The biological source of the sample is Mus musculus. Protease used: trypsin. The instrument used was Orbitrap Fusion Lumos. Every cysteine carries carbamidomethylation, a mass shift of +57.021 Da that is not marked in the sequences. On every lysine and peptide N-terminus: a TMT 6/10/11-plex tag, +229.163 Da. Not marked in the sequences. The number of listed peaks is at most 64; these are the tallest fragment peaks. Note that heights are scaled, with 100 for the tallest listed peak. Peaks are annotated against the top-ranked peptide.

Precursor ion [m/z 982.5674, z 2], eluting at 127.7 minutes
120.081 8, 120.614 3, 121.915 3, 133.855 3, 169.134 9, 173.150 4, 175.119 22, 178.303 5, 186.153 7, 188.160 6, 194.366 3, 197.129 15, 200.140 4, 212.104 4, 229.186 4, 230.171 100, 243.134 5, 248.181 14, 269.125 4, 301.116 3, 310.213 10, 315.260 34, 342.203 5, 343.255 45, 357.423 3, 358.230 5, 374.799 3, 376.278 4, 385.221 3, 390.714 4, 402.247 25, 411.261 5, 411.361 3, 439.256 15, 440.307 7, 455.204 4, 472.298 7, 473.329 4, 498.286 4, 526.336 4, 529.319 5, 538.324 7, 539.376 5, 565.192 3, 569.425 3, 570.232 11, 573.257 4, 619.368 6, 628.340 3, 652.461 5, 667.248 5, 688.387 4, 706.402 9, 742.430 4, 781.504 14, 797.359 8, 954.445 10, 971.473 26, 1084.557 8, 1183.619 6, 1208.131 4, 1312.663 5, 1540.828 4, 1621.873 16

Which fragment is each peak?
y(1) 175.119
internal-PGG 212.104
cleaved tag 230.171
internal-PGGG 269.125
internal-PVL 310.213
a(1) 315.260
internal-VLE 342.203
b(1) 343.255
y(3)-NH3 385.221
y(3) 402.247
internal-PVLE 439.256
b(2) 440.307
internal-PGGGW 455.204
internal-PVLEV 538.324
b(3) 539.376
internal-PGGGWD 570.232
b(4) 652.461
b(5) 781.504
y(9)-NH3 954.445
y(9) 971.473
y(10) 1084.557
y(11) 1183.619
y(12) 1312.663
y(15) 1621.873

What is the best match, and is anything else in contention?
1. LPVLEVLPGGGWDNLR (secure, 99%)

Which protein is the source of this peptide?
Macrophage-expressed gene 1 protein (Mpeg1, A1L314), residues 40 to 55 (shared; other genes: 1).

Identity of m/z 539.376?
Ion b(3) is the peak at m/z 539.376: the first 3 residues (LPV), charge 1+.

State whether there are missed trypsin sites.
None.

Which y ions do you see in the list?
y1, y3, y9, y10, y11, y12 and y15.